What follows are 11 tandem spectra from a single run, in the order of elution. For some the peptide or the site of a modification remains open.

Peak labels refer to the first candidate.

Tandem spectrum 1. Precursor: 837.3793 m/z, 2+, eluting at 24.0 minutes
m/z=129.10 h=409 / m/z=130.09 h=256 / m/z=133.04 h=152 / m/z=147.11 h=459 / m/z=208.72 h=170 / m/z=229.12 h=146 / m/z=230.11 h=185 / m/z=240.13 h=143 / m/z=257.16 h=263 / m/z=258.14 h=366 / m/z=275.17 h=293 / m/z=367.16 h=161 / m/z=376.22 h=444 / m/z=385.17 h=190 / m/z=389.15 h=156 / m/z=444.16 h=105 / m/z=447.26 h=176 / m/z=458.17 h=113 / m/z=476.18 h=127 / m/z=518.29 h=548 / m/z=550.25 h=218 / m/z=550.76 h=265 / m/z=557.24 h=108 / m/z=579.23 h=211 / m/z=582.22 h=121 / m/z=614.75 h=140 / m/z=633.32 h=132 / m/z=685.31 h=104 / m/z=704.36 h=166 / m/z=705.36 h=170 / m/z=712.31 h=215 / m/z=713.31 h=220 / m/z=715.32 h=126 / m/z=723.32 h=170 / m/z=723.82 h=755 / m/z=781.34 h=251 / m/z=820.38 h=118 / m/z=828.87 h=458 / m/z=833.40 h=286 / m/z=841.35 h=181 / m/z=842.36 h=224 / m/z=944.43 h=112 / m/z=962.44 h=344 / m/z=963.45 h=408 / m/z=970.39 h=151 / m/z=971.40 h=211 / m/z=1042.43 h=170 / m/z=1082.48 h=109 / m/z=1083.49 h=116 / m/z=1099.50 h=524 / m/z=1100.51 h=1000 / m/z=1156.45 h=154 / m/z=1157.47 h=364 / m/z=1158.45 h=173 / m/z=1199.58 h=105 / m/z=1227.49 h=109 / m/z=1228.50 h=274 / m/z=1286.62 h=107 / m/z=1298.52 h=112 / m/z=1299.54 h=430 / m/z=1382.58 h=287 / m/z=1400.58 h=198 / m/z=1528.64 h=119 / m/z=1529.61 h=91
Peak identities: none
Peptide matches: no reliable match

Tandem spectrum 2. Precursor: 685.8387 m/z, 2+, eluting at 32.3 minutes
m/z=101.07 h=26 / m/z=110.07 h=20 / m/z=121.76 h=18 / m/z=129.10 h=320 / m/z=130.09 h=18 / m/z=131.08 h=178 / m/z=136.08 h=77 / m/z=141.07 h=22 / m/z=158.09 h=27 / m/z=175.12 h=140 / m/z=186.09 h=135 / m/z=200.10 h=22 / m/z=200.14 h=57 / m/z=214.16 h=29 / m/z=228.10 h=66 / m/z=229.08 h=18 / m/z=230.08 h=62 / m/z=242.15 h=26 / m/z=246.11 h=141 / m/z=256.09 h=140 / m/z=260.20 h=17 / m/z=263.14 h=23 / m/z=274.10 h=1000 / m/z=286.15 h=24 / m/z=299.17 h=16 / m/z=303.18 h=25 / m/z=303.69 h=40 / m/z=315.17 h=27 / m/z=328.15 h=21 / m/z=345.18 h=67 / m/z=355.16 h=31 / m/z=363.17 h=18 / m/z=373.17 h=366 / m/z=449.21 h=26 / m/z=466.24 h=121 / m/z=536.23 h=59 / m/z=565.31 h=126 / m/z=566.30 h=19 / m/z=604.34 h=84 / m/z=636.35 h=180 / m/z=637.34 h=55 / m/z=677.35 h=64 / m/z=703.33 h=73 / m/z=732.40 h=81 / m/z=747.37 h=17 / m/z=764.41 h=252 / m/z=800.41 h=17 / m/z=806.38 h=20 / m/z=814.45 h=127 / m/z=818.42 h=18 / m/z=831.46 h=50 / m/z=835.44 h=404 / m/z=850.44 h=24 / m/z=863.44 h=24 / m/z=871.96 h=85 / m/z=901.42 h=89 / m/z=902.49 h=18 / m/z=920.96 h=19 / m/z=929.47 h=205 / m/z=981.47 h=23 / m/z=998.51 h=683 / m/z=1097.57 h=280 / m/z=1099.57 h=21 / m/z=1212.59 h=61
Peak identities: 175.12 is y1 +R | 303.18 is y2 +Q | 466.24 is y3 +Y | 565.31 is y4 +V | 636.35 is y5 +A | 764.41 is y6 +Q | 835.44 is y7 +A | 998.51 is y8 +Y | 1097.57 is y9 +V | 1212.59 is y10 +D | 274.10 is b2 +[Carbamidomethyl]-TD | 373.17 is b3 +V | 536.23 is b4 +Y | 158.09 is y1-NH3 | 286.15 is y2-NH3 | 449.21 is y3-NH3 | 747.37 is y6-NH3 | 981.47 is y8-NH3 | 256.09 is b2-H2O | 355.16 is b3-H2O | 131.08 is a1 | 246.11 is a2 | 345.18 is a3 | 200.10 is int(AQ) | 263.14 is int(VY) | 299.17 is int(QAV) | 363.17 is int(YAQ) | 101.07 is imm(Q) | 136.08 is imm(Y)
Peptide matches: {"[Carbamidomethyl]-TDVYAQAVYQR": 0.85, "other": 0.15}

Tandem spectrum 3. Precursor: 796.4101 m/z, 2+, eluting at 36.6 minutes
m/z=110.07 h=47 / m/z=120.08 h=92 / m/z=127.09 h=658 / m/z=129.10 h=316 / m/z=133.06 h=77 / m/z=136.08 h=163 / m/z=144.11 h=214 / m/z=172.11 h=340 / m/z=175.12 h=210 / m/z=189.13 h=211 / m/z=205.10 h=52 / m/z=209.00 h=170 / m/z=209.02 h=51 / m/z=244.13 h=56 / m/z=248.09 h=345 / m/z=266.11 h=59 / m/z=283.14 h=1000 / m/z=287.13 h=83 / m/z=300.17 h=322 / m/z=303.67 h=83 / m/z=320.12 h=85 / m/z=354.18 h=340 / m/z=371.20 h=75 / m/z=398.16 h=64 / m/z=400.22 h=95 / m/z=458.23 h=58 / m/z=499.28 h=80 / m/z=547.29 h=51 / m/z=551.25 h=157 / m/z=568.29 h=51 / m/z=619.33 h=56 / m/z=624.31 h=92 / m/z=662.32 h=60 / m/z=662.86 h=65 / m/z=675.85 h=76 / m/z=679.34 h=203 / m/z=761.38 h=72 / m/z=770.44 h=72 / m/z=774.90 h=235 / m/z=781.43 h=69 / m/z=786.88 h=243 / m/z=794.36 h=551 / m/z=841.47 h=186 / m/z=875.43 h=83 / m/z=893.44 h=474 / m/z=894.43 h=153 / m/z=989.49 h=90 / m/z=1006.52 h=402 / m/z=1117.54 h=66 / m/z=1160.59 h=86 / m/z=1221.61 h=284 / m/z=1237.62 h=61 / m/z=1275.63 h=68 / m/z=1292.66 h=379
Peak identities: 133.06 is y1 +N | 248.09 is y2 +D | 551.25 is y5 +VGF | 679.34 is y6 +K | 794.36 is y7 +D | 893.44 is y8 +V | 1006.52 is y9 +L | 1221.61 is y11 +SQ | 1292.66 is y12 +A | 300.17 is b2 +K[Carbamyl]Q | 371.20 is b3 +A | 458.23 is b4 +S | 662.32 is y6-NH3 | 875.43 is y8-H2O | 989.49 is y9-NH3 | 1117.54 is y10-NH3 | 1275.63 is y12-NH3 | 283.14 is b2-NH3 | 354.18 is b3-NH3 | 568.29 is b5-H2O | 781.43 is b7-NH3 | 144.11 is a1 | 205.10 is int(GF) | 244.13 is int(DK) | 287.13 is int(QAS) | 320.12 is int(GFD) | 400.22 is int(ASQL) | 120.08 is imm(F)
Peptide matches: {"K[Carbamyl]QASQLVDKVGFDN": 0.75, "[Carbamyl]-KQASQLVDKVGFDN": 0.15}
The doubt is over which residue is modified.

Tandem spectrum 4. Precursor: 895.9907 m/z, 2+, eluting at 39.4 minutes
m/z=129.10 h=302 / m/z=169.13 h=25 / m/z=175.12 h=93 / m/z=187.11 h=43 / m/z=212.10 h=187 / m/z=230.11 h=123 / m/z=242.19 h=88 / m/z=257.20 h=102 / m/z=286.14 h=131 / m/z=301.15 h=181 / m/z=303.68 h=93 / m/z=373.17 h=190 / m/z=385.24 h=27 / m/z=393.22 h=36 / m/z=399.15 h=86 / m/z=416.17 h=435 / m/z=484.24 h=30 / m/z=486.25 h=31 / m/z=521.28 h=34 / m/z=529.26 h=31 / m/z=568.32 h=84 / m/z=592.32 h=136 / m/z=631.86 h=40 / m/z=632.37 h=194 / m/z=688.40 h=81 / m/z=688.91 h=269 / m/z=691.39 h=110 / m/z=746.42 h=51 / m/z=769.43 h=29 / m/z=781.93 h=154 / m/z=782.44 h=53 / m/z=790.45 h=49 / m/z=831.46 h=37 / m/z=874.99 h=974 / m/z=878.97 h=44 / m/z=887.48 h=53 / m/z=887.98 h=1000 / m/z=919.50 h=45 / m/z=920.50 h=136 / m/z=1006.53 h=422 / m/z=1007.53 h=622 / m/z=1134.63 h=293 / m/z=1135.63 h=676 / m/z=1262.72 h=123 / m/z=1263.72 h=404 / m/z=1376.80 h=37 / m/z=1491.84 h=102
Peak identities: 175.12 is y1 +R | 393.22 is y3 +FA | 521.28 is y4 +Q | 592.32 is y5 +A | 691.39 is y6 +V | 790.45 is y7 +V | 919.50 is y8 +E | 1006.53 is y9 +S | 1134.63 is y10 +K | 1262.72 is y11 +K | 631.86 is y11^2 | 688.40 is y12^2 +I | 230.11 is b2 +[Carbamyl]-SV | 301.15 is b3 +A | 416.17 is b4 +D | 529.26 is b5 +I | 212.10 is b2-H2O | 887.48 is p-NH3^2 | 286.14 is int(VAD)
Peptide matches: {"[Carbamyl]-SVADIKKSEVVAQFAR": 0.90}

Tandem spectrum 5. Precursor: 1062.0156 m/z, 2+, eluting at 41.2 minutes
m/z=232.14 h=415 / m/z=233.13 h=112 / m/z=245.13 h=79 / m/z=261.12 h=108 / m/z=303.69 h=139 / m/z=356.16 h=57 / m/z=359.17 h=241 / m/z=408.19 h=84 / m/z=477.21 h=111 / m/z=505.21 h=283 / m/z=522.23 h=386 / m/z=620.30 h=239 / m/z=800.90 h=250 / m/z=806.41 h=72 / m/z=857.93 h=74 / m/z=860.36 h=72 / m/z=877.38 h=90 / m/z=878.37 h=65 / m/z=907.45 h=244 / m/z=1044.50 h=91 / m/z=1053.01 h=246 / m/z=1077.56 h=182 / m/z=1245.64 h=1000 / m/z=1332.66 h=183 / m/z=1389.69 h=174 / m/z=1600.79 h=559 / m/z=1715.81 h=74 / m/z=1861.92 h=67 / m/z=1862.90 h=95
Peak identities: 232.14 is y2 +GR | 620.30 is y6 | 806.41 is y8 +SV | 907.45 is y9 +T | 1077.56 is y11 +GI | 1245.64 is y13 +PA | 1332.66 is y14 +S | 1389.69 is y15 +G | 1600.79 is y17 +PN | 800.90 is y17^2 | 857.93 is y18^2 +N | 1861.92 is y19 +F | 261.12 is b2 +YP | 408.19 is b3 +F | 522.23 is b4 +N | 877.38 is b8 | 505.21 is b4-NH3 | 860.36 is b8-NH3 | 233.13 is a2 | 1053.01 is p-NH3^2 | 245.13 is int(PF) | 356.16 is int(PNGS) | 359.17 is int(PFN)
Peptide matches: {"YPFNPNGSPAGITSVTTADGR with an M+1 precursor": 0.98}

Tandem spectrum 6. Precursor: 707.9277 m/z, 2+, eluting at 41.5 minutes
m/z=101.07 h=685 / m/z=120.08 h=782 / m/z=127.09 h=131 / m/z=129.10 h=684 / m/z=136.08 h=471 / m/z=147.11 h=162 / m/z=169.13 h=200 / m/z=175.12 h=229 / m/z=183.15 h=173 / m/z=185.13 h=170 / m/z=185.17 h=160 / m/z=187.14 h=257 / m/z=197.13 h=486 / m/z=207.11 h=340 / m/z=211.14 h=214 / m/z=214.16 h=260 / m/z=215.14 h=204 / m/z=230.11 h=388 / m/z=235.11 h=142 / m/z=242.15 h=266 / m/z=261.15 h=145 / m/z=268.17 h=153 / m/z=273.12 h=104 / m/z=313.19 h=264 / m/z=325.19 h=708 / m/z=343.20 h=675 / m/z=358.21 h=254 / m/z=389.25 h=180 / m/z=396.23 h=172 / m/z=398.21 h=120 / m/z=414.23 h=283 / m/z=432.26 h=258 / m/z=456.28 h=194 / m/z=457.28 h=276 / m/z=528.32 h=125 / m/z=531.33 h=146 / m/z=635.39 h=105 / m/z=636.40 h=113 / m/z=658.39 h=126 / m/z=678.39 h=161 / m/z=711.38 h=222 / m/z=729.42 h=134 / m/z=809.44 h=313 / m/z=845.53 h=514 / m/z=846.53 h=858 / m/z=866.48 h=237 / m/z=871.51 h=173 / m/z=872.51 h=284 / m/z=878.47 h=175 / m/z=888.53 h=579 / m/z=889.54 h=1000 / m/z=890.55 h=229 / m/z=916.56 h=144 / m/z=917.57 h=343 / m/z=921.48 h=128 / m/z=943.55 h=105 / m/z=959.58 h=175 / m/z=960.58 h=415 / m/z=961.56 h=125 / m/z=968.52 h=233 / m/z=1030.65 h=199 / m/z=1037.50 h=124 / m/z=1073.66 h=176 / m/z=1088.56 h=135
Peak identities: 147.11 is y1 +K | 261.15 is y2 +N | 432.26 is y3 +K[Carbamyl] | 531.33 is y4 +V | 678.39 is y5 +F | 888.53 is y7 +PI | 959.58 is y8 +A | 215.14 is b2 +LT | 343.20 is b3 +Q | 456.28 is b4 +L | 129.10 is y1-H2O | 871.51 is y7-NH3 | 528.32 is y9-NH3^2 | 197.13 is b2-H2O | 325.19 is b3-H2O | 187.14 is a2 | 313.19 is int(QLA) | 358.21 is int(PIF) | 414.23 is int(TQLA) | 457.28 is int(PIFV) | 101.07 is imm(Q) | 120.08 is imm(F)
Peptide matches: {"LTQLAPIFVK[Carbamyl]NK": 0.90}

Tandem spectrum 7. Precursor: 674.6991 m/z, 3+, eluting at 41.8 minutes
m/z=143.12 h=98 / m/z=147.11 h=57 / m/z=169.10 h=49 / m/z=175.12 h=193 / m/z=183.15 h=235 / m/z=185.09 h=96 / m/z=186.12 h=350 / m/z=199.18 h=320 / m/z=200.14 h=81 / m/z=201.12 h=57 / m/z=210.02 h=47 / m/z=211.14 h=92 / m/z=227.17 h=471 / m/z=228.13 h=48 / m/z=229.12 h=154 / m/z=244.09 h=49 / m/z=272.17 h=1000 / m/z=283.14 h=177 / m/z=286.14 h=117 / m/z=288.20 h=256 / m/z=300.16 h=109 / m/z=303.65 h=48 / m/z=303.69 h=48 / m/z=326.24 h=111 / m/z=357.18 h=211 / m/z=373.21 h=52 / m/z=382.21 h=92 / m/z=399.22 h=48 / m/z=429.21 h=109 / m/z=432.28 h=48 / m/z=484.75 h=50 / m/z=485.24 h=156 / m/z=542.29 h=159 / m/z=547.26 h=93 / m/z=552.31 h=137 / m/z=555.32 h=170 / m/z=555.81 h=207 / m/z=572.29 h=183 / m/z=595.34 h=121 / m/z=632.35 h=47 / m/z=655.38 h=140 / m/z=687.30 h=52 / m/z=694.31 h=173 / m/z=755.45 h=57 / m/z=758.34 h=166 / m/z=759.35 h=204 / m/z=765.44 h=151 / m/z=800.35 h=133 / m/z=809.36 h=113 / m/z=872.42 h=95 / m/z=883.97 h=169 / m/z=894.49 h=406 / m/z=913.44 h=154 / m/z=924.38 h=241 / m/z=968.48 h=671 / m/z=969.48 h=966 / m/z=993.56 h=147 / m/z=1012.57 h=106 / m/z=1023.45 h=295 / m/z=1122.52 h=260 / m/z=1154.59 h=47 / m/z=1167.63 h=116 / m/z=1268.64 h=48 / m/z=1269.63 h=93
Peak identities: 175.12 is y1 +R | 572.29 is y4 +YFS | 687.30 is y5 +D | 758.34 is y6 +A | 968.48 is y8 +PI | 484.75 is y8^2 | 1268.64 is y11 +N[Deamidated]GK | 429.21 is b5 | 542.29 is b6 +I | 655.38 is b7 +I
Peptide matches: {"AGKGDIIVN[Deamidated]GKPIADYFSR": 0.65, "AGKGDIIVNGKPIADYFSR with an M+1 precursor": 0.15, "other": 0.20}
Deamidation and a 13C precursor both add about 1 Da.

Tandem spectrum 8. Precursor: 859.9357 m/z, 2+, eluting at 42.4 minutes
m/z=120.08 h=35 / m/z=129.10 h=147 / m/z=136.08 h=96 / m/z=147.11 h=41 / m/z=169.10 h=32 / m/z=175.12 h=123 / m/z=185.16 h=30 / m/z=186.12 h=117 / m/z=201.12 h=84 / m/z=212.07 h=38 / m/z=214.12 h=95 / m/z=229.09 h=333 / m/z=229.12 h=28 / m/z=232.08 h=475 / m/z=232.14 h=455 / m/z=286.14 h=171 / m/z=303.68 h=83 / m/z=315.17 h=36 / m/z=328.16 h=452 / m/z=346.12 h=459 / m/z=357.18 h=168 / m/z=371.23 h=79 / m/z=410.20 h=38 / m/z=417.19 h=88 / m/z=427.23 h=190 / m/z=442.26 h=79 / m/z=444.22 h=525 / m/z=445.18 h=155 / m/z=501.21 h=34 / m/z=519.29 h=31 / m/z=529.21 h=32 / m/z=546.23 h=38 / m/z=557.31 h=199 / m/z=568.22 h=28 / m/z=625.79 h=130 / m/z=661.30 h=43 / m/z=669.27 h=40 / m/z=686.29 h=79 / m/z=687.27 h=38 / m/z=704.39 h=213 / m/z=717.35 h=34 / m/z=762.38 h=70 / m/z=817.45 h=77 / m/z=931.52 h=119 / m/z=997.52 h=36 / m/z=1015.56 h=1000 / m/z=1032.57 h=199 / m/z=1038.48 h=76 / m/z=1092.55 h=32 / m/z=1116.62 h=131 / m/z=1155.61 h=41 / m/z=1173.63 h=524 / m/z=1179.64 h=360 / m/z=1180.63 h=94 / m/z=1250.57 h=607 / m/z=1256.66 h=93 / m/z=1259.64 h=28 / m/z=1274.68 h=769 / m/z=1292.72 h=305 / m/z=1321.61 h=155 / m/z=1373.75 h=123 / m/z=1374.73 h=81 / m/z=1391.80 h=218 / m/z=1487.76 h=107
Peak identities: 175.12 is y1 +R | 232.14 is y2 +G | 444.22 is y4 +PD | 557.31 is y5 +L | 1015.56 is y9 | 1116.62 is y10 +T | 1173.63 is y11 +G | 1274.68 is y12 +T | 1373.75 is y13 +V | 232.08 is b2 +[Carbamyl]-GM | 346.12 is b3 +N | 546.23 is b5 +VT | 1155.61 is y11-H2O | 1256.66 is y12-H2O | 529.21 is b5-NH3 | 686.29 is b7-H2O | 186.12 is int(NV-CO) | 201.12 is int(VT) | 214.12 is int(NV) | 315.17 is int(NVT) | 357.18 is int(TGTP) | 120.08 is imm(F)
Peptide matches: {"[Carbamyl]-GMNVTGTPTIFLPDGR": 0.85, "other": 0.15}

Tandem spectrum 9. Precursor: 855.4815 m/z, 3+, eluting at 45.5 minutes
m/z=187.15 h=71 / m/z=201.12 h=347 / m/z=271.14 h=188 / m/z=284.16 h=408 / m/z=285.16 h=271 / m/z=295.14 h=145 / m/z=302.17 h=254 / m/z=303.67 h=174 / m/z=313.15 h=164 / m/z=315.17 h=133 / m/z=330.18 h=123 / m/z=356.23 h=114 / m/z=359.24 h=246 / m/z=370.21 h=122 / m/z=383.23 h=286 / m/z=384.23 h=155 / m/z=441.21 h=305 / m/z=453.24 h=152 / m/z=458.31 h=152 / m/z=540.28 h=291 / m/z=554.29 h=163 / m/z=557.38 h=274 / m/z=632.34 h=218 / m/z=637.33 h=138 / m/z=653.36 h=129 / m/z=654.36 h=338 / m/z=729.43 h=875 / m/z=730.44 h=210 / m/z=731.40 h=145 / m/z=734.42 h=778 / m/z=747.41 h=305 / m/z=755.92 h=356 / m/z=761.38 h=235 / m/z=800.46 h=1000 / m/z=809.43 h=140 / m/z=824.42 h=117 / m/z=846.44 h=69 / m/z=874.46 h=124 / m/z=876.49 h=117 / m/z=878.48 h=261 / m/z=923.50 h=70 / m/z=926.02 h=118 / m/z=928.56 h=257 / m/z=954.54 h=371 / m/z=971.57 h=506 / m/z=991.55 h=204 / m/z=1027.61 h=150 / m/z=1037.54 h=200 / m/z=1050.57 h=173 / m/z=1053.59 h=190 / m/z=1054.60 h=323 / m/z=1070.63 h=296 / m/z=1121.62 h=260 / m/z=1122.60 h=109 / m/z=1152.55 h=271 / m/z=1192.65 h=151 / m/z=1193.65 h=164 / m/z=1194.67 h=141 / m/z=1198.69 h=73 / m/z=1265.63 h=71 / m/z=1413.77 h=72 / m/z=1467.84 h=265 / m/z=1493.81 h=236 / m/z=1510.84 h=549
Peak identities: 359.24 is y3 +AIR | 458.31 is y4 +V | 557.38 is y5 +V | 729.43 is y7 +GD | 800.46 is y8 +A | 971.57 is y9 +K[Carbamyl] | 1070.63 is y10 +V | 1198.69 is y11 +Q | 1510.84 is y14 +PSQ | 755.92 is y14^2 | 201.12 is b2 +SI | 302.17 is b3 +T | 1054.60 is b11 | 954.54 is y9-NH3 | 1493.81 is y14-NH3 | 747.41 is y14-NH3^2 | 284.16 is b3-H2O | 383.23 is b4-H2O | 554.29 is b6-H2O | 653.36 is b7-H2O | 271.14 is int(VNG) | 285.16 is int(VAN) | 295.14 is int(PSQ-H2O) | 313.15 is int(PSQ) | 315.17 is int(TVN) | 370.21 is int(VNGV) | 384.23 is int(VVAN) | 540.28 is int(PSQQV)
Peptide matches: {"SITVNGVVANVPSQQVK[Carbamyl]AGDVVAIR": 0.90}

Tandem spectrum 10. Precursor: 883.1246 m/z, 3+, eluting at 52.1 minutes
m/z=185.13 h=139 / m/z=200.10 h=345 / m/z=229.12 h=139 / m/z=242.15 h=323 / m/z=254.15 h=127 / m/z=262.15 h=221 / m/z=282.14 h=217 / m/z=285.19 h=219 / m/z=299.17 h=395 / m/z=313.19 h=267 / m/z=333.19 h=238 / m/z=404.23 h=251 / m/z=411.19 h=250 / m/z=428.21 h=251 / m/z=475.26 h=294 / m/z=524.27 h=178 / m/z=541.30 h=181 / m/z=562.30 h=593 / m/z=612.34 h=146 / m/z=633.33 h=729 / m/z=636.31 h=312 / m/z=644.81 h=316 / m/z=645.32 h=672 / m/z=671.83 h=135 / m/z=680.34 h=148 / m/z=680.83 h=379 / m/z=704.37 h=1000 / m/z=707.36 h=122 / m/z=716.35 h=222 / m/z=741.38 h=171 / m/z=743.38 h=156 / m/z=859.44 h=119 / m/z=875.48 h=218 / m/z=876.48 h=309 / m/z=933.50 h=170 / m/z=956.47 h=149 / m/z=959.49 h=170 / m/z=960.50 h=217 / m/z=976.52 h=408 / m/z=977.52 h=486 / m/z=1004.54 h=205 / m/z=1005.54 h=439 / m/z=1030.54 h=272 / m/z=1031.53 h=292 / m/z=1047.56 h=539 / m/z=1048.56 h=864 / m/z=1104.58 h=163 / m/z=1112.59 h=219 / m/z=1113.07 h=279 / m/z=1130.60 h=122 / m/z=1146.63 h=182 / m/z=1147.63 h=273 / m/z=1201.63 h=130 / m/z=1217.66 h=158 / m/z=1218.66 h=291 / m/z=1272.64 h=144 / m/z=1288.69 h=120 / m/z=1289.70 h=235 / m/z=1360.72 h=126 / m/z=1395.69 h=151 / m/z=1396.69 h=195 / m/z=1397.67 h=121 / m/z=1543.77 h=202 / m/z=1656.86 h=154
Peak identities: 262.15 is y2 +SR | 333.19 is y3 +A | 404.23 is y4 +A | 475.26 is y5 +A | 562.30 is y6 +S | 633.33 is y7 +A | 704.37 is y8 +A | 875.48 is y9 +K[Carbamyl] | 976.52 is y10 +T | 1047.56 is y11 +A | 1146.63 is y12 +V | 1217.66 is y13 +A | 1288.69 is y14 +A | 200.10 is b2 +QA | 299.17 is b3 +V | 428.21 is b4 +E | 541.30 is b5 +I | 612.34 is b6 +A | 741.38 is b7 +E | 956.47 is b9 +TN | 959.49 is y10-NH3 | 1030.54 is y11-NH3 | 282.14 is b3-NH3 | 411.19 is b4-NH3 | 185.13 is int(IA) | 229.12 is int(VE) | 242.15 is int(AAV) | 313.19 is int(AAAV) | 977.52 is y10 13C | 1031.53 is y11-NH3 13C
Peptide matches: {"QAVEIAETNFNAAAAVATK[Carbamyl]AASAAASR": 0.90}

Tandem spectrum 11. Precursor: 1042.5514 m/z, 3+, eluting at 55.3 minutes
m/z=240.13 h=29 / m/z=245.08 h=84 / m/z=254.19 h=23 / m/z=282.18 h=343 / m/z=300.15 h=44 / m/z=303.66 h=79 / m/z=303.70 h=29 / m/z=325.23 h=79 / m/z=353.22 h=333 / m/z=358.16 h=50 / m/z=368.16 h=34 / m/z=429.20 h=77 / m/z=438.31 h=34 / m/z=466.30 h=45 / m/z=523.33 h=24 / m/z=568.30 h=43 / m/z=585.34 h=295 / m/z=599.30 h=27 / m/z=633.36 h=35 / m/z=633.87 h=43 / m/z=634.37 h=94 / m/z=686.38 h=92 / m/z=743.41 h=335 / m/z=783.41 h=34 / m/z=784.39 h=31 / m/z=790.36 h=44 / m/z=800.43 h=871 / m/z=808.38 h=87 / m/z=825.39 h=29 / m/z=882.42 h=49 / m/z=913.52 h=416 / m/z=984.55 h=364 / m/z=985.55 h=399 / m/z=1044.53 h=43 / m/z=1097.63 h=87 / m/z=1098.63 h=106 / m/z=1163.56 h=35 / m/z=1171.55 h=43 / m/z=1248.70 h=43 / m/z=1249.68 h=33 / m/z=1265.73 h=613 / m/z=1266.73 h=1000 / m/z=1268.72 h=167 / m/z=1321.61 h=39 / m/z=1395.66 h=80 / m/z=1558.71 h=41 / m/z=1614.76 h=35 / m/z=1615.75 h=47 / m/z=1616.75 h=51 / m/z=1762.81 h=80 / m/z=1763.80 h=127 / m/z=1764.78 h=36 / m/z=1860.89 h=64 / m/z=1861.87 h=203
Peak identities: 585.34 is y5 | 686.38 is y6 +T | 743.41 is y7 +G | 800.43 is y8 +G | 913.52 is y9 +L | 984.55 is y10 +A | 1097.63 is y11 +L | 1265.73 is y13 +PA | 633.36 is y13^2 | 300.15 is b3 +ALD | 568.30 is y5-NH3 | 783.41 is y8-NH3 | 1248.70 is y13-NH3 | 523.33 is b5-H2O | 282.18 is int(PAL) | 353.22 is int(PALA) | 368.16 is int(YGF) | 466.30 is int(PALAL) | 633.87 is y13^2 13C | 985.55 is y10 13C | 1098.63 is y11 13C | 1266.73 is y13 13C
Peptide matches: {"ALDKLGPLDHTTMYGFVPALALGGTPALER with an M+1 precursor": 0.90}

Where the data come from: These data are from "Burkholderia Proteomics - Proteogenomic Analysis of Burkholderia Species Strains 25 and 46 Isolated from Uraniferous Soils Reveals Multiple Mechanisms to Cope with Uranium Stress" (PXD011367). The sample was sourced from Burkholderia sp. H5.7(2011). Sample details: strain: SRS-46; genome: SAMN08567954; material: cells; treatment: uranyl nitrate; dose: 1000 µM uranium; time: 1 day; medium: 4 M medium with 0.04% yeast extract. Protein cleavage by trypsin. Instrument used: Q Exactive.